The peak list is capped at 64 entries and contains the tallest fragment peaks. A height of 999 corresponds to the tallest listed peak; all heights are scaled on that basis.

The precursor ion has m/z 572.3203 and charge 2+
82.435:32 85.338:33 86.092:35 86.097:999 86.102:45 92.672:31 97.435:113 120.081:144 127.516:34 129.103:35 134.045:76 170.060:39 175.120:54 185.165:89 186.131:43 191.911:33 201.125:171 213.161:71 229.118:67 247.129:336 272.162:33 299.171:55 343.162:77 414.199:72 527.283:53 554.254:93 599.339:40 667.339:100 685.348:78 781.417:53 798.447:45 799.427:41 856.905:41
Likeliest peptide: DLNALSALVLD, secure
Mass error: +6.8 ppm
Share of listed intensity explained: 74%
Cleavages seen: 8 of 10
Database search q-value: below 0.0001
Protein: NEDD4-binding protein 1 (N4bp1, Q6A037)
Organism: Mus musculus
Neutral mass: 1142.626 Da
Matched peaks: 86.10 -> immonium L/I | 134.05 -> y1 | 185.17 -> int LV-CO | 201.13 -> a2 | 213.16 -> int LV | 229.12 -> b2 | 247.13 -> y2 | 272.16 -> int ALS | 299.17 -> int LNA | 343.16 -> b3 | 414.20 -> b4 | 527.28 -> b5 | 599.34 -> y6-H2O | 667.34 -> b7-H2O | 685.35 -> b7 | 781.42 -> b8-NH3 | 798.45 -> b8

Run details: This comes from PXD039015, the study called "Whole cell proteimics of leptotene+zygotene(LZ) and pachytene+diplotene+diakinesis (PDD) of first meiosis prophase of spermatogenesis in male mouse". The sample is from Mus musculus. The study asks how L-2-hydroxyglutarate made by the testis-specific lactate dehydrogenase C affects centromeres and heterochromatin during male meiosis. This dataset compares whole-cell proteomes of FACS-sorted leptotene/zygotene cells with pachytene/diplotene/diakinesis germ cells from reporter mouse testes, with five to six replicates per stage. The protein sample was treated with trypsin for digestion. Instrument = Q Exactive Plus; fragmentation = HCD.